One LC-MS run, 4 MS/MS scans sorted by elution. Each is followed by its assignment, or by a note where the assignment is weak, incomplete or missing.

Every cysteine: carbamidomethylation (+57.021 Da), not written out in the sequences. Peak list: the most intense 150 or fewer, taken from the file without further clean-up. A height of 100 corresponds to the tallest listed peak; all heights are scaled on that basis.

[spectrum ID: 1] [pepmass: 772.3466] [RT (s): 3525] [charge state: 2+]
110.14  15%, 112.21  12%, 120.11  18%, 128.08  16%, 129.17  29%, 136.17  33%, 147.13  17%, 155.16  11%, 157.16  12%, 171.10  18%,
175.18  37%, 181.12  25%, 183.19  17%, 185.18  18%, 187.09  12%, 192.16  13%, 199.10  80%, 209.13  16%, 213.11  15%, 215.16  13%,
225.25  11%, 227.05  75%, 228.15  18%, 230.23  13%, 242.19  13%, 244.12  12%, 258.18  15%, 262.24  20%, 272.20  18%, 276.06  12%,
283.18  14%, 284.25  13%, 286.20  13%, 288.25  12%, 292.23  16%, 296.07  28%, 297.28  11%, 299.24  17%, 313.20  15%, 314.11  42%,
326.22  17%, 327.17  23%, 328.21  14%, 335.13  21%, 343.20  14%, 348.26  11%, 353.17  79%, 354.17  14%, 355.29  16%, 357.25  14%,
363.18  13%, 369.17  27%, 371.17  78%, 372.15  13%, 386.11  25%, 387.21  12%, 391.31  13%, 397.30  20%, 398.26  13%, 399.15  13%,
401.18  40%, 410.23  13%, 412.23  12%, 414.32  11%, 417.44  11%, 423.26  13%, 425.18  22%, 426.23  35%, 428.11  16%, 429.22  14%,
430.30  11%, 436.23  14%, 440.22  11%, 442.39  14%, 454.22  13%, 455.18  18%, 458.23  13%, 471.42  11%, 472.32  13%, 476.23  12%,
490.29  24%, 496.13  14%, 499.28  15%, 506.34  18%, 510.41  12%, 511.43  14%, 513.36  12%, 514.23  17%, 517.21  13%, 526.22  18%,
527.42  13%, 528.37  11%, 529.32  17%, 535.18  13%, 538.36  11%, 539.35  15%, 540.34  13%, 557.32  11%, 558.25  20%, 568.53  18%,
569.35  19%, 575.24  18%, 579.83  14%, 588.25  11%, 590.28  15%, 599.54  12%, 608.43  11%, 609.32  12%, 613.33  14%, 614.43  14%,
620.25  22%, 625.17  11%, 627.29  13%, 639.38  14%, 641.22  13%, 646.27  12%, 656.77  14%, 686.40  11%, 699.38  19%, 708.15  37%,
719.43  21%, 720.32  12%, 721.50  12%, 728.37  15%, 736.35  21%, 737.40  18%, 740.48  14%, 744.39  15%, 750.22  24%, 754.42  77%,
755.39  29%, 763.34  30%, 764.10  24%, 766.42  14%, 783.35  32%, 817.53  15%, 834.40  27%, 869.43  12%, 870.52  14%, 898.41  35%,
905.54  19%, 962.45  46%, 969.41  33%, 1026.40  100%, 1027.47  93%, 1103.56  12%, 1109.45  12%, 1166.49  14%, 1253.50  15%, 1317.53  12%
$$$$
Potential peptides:
* (+26.02)-EASGFGADYNAM(+15.99)IR, probability 0.85
Mods: an acetaldehyde adduct on the N-terminus and oxidation on M12
Calculated monoisotopic mass: 1542.6773 Da
Order not shown by the fragments: E1-A2
Explained peaks:
y1 175.18
y2 288.25
y4 506.34
y5 620.25
y6 783.35
y7 898.41
y8 969.41
y9 1026.40
y12 1317.53
b2 227.05
b3 314.11
b4 371.17
b6 575.24
b7 646.27
b11 1109.45
b3-H2O 296.07
b4-H2O 353.17
a1 128.08
a2 199.10
a3 286.20
parent-H2O^2 763.34
imm F 120.11
imm Y 136.17
b4-H2O 13C 354.17
b4 13C 372.15

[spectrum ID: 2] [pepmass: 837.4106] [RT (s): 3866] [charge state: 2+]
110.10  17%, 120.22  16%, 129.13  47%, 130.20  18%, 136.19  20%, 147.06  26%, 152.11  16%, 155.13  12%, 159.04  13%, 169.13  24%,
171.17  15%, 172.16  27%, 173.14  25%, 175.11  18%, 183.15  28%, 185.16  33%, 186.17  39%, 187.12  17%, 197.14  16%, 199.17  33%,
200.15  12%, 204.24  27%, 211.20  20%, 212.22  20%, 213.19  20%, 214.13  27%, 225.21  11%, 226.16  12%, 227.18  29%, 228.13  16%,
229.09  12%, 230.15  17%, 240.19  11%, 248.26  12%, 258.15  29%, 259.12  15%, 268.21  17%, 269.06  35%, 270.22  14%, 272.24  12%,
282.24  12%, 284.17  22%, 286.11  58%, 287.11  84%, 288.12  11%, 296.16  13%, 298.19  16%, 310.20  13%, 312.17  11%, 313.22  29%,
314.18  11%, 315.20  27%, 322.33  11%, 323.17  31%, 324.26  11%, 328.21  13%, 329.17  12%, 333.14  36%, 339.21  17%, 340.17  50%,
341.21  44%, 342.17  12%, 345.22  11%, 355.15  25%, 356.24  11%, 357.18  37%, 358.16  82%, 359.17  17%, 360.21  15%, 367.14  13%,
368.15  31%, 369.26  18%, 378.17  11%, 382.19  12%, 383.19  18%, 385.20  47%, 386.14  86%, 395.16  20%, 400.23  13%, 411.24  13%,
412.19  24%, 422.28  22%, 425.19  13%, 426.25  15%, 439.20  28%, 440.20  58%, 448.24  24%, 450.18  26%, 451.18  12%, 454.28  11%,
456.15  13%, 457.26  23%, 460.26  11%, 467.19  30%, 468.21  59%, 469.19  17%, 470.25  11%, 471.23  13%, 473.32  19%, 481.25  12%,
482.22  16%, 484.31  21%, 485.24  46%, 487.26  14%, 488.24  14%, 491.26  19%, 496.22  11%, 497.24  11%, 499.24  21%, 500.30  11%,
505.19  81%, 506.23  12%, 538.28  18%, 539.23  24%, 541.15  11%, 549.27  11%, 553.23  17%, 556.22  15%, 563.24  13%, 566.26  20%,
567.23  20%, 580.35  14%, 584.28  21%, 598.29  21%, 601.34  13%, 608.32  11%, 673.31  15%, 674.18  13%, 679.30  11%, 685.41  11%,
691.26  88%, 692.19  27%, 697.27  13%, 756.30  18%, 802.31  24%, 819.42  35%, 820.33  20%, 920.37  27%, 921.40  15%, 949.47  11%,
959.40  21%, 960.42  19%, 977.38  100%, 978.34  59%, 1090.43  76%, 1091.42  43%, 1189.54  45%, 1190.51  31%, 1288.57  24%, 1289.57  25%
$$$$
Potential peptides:
* GN(+0.98)NVVVLGTQWGDEGK, probability 0.65
* GNN(+0.98)VVVLGTQWGDEGK, probability 0.30
Explained peaks for the first candidate:
y1 147.06
y2 204.24
y3 333.14
y4 448.24
y5 505.19
y6 691.26
y7 819.42
y8 920.37
y9 977.38
y10 1090.43
y11 1189.54
y12 1288.57
b3 287.11
b4 386.14
b5 485.24
b6 584.28
b7 697.27
y1-H2O 129.13
y2-H2O 186.17
y6-H2O 673.31
y7-NH3 802.31
y9-H2O 959.40
b3-H2O 269.06
b4-H2O 368.15
b5-H2O 467.19
b5-NH3 468.21
b6-H2O 566.26
b7-H2O 679.30
a4 358.16
imm W 159.04
b5-NH3 13C 469.19
y5 13C 506.23
y6 13C 692.19
y7 13C 820.33
y8 13C 921.40
y9 13C 978.34
y10 13C 1091.42
y11 13C 1190.51

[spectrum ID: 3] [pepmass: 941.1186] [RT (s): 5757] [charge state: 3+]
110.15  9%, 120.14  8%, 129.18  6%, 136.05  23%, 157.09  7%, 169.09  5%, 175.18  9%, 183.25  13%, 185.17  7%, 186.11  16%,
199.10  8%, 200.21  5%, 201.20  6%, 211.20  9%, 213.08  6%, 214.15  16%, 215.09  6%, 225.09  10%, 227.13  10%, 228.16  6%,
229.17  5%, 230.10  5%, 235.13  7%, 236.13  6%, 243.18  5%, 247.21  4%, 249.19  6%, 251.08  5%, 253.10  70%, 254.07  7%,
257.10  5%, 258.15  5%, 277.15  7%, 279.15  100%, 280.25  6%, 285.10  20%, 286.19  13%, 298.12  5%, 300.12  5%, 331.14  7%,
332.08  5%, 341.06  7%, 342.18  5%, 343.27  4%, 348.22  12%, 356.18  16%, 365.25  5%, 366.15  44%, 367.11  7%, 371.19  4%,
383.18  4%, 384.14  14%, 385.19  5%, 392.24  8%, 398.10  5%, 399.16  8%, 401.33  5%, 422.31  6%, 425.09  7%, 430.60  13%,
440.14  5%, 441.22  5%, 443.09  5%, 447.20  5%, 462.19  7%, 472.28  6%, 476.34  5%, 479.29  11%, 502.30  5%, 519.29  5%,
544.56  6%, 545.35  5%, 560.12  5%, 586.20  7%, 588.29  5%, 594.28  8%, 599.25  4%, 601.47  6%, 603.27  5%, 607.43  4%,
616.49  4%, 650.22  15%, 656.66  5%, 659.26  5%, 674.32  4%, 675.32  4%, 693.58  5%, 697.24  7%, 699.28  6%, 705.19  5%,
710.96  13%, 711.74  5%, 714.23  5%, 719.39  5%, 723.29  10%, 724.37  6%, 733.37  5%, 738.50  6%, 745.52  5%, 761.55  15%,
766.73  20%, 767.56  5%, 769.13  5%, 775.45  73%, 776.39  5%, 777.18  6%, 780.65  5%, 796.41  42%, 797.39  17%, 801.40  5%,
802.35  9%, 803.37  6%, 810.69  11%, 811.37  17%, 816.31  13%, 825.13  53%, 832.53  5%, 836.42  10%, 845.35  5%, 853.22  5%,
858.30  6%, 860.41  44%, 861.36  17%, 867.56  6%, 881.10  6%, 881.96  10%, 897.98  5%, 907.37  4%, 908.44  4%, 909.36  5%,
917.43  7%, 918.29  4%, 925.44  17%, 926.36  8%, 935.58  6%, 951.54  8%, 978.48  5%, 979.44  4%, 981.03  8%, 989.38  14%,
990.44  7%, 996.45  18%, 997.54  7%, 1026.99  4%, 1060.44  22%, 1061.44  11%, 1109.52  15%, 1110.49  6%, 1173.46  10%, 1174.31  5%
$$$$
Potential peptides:
* DHLLDELDHNW(+31.99)EVLAEPIQTVM(+15.99)R, probability 0.90
Mods: dioxidation on W11 and oxidation on M22
Elemental formula: C122H189N33O42S
Calculated monoisotopic mass: 2820.3389 Da
Order not shown by the fragments: D1-H2, D8-N10, P17-I18, Q19-T20, V21-M22
Explained peaks:
y1 175.18
y3^2 211.20
y5 650.22
y7 860.41
y7^2 430.60
y8 989.38
y9 1060.44
y10 1173.46
y13^2 810.69
b2 253.10
b3 366.15
b4 479.29
b5 594.28
b6 723.29
b7 836.42
b11^2 710.96
b12^2 775.45
b13^2 825.13
a2 225.09
b12-NH3^2 or b12-H2O^2 766.73
b13-NH3^2 or b13-H2O^2 816.31
b3 13C 367.11
y7 13C 861.36
y8 13C 990.44
y9 13C 1061.44
y10 13C 1174.31

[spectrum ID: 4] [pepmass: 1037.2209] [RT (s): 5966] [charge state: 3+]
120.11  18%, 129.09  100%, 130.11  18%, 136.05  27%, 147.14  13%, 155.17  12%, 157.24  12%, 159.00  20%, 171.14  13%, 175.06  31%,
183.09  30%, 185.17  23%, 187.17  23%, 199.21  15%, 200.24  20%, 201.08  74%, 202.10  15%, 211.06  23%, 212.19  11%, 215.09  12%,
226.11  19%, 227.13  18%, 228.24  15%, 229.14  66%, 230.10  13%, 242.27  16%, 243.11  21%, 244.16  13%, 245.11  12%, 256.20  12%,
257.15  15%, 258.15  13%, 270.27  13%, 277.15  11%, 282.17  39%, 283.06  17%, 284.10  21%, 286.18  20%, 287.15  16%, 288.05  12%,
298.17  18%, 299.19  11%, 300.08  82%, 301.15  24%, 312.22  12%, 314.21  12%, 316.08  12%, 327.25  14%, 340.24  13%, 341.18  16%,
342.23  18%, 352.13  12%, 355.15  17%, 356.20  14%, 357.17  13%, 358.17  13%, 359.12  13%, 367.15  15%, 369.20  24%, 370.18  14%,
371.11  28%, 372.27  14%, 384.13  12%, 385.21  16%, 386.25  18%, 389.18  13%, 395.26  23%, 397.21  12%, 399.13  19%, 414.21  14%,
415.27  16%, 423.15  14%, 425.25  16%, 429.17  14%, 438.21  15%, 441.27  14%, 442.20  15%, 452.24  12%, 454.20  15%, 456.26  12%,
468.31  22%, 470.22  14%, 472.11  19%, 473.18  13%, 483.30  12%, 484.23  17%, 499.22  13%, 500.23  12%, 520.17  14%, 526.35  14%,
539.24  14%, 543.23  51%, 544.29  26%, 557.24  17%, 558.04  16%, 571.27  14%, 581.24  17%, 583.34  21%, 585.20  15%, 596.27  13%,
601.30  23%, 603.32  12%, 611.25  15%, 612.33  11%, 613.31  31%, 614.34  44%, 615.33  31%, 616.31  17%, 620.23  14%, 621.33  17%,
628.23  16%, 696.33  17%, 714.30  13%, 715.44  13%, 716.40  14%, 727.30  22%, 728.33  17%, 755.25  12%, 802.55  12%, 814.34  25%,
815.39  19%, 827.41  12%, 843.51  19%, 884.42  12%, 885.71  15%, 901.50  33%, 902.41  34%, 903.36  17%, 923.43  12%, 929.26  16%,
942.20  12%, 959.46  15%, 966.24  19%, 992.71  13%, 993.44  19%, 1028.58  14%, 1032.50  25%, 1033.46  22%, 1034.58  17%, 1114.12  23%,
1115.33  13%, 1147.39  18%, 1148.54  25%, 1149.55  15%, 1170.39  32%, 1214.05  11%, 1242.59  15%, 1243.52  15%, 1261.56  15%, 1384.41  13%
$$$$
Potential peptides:
* EVALGEN(+0.98)GIIEGAKPGTVLIDMSSIAPLASR, probability 0.80
Explained peaks:
y1 175.06
y5 543.23
y6 614.34
y7 727.30
y8 814.34
y9 901.50
y10 1032.50
y20^2 992.71
y23^2 1170.39
b2 229.14
b3 300.08
b5 470.22
b7 714.30
b9 884.42
b23^2 1148.54
y3-NH3 316.08
y4-NH3 429.17
y6-H2O 596.27
y12-H2O 1242.59
b2-H2O 211.06
b3-H2O 282.17
b5-H2O 452.24
b6-H2O 581.24
a2 201.08
y12-H2O 13C 1243.52

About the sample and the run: Taxon: Salmonella phage SPN3US. Experimental condition: material: cells; medium: M9CA medium with glucose. Proteolysis was carried out with trypsin. The instrument in this experiment was Orbitrap Fusion Lumos. Fragment m/z values are accurate only to about 0.5.